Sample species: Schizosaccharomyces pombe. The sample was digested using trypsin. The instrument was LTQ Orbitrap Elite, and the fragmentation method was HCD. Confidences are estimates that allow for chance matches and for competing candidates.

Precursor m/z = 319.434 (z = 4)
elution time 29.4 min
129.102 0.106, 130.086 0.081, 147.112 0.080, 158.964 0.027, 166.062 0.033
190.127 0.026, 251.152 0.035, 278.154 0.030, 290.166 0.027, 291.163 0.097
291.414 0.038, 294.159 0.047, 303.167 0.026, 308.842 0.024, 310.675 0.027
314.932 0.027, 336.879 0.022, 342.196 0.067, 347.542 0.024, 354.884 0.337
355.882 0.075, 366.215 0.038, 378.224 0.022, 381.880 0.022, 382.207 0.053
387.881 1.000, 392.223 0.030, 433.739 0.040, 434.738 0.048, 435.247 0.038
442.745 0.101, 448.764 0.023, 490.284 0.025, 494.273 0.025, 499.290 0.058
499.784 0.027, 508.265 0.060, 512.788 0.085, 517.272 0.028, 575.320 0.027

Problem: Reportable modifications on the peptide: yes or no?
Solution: No reportable modification.

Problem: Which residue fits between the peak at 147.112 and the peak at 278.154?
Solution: Observed difference: 131.042. Matching residue: methionine (M). Residue mass: 131.040.

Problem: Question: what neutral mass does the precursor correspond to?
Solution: 1273.707 Da; that is (m/z − 1.00728) times 4.

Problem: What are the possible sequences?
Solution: IHGVHRPVTMK, almost certain

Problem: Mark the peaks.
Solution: {"129.10": "y1-H2O", "130.09": "y1-NH3", "147.11": "y1", "251.15": "b2", "278.15": "y2", "290.17": "y7^3+", "291.16": "y10^4+", "291.41": "y10^4+ isotope", "294.16": "HGV internal", "314.93": "precursor-H2O^4+", "342.20": "y9^3+", "366.22": "y6^2+", "387.88": "y10^3+", "434.74": "y7^2+", "448.76": "b8^2+", "490.28": "b9-H2O^2+", "499.29": "b9^2+", "512.79": "y9^2+", "575.32": "y5"}